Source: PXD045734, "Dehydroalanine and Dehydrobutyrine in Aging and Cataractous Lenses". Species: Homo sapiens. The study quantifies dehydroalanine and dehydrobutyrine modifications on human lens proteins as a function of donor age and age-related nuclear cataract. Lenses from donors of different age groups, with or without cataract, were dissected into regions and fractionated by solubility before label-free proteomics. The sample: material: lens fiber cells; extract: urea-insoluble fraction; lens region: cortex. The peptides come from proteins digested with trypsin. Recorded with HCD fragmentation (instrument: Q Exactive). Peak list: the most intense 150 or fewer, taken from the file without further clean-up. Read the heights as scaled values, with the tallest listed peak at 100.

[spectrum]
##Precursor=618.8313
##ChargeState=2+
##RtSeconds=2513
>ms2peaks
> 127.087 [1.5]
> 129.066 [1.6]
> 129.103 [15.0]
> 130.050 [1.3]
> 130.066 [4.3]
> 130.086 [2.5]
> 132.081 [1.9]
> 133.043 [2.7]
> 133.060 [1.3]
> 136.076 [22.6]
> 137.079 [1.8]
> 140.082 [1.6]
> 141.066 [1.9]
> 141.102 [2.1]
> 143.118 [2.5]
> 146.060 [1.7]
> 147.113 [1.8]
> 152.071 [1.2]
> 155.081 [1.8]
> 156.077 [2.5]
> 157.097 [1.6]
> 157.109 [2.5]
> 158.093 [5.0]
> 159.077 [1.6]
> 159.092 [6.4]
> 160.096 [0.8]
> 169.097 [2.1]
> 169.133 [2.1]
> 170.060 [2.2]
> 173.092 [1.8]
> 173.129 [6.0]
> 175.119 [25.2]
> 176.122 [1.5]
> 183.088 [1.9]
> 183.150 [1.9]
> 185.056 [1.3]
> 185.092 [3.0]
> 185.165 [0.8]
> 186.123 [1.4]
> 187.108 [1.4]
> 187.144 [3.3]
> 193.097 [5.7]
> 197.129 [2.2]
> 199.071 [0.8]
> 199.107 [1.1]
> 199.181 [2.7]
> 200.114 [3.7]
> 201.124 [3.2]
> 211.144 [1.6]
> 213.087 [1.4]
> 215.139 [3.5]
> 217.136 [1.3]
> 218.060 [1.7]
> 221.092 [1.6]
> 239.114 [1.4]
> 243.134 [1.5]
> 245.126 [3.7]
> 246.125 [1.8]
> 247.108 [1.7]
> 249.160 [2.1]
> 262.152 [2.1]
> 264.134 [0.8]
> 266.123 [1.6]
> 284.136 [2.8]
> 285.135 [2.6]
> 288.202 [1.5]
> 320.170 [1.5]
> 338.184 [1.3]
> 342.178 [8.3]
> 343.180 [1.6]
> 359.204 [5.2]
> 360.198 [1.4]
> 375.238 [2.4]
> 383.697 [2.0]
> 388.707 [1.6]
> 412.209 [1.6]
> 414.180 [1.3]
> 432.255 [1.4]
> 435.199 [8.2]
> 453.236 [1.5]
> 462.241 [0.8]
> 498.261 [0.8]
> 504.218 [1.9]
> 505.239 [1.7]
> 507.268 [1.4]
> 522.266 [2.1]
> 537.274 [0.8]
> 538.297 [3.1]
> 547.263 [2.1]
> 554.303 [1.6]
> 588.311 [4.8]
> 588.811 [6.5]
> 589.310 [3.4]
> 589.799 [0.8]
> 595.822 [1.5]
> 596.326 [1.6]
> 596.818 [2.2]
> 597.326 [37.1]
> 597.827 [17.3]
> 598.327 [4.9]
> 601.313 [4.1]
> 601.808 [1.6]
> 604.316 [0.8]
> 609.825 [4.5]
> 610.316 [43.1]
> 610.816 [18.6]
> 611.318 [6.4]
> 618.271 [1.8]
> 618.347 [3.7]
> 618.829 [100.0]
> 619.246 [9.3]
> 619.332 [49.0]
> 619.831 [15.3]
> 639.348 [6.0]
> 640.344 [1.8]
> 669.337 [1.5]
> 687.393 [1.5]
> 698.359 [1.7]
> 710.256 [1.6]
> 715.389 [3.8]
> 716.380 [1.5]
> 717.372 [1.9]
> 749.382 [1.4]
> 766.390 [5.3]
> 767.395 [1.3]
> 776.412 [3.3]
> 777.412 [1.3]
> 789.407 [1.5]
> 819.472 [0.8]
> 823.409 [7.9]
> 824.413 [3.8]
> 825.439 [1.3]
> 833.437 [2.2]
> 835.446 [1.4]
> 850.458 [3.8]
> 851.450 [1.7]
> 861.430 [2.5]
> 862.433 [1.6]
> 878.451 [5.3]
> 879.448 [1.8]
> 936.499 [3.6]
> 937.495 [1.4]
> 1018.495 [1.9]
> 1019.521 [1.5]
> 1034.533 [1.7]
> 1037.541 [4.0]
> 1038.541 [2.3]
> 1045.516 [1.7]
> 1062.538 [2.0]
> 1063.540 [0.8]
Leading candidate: [+43.0058]-RTLGPFYPSR
Confidence in the match: probable
Modifications: carbamylation on the N-terminus
Formula: C56H85N17O15
Calculated mass: 1235.6411 Da
Error: +5.6 ppm
Explained intensity: 59%
Bond coverage: 9 of 9
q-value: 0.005
Protein match: Alpha-crystallin A chain (CRYAA, P02489)
Residues: 12-21
Organism: Homo sapiens
Observed mass: 1235.648 Da
Residues the ladder does not order: none
Peak identities: y1 (175.119), y2 (262.152), y3 (359.204), y4 (522.266), y5 (669.337), y6 (766.390), y6²⁺ (383.697), y7 (823.409), y7²⁺ (412.209), y8 (936.499), y9 (1037.541), b1 (200.114), b6 (715.389), b7 (878.451), b9 (1062.538), y1-H2O (157.109), y1-NH3 (158.093), y2-NH3 (245.126), y3-NH3 (342.178), y4-NH3 (505.239), b2-NH3 (284.136), b6-NH3 (698.359), b7-NH3 (861.430), b9-NH3 (1045.516), a6 (687.393), a7 (850.458), parent-H2O²⁺ (609.825), parent-NH3²⁺ (610.316), parent²⁺ (618.829), int GP-CO (127.087), int GP (155.081), int PS-CO (157.097), int PS (185.092), int TL-CO (187.144), int TL-H2O (197.129), int TL (215.139), Y immonium (136.076), Y immonium isotope (137.079), y1 isotope (176.122), y3-NH3 isotope (343.180), parent-NH3²⁺ isotope (610.816), parent-NH3²⁺ 2nd isotope (611.318), parent²⁺ isotope (619.332), parent²⁺ 2nd isotope (619.831), y6 isotope (767.395), y7 isotope (824.413), b7-NH3 isotope (862.433), b7 isotope (879.448), y8 isotope (937.495), y9 isotope (1038.541), b9 isotope (1063.540)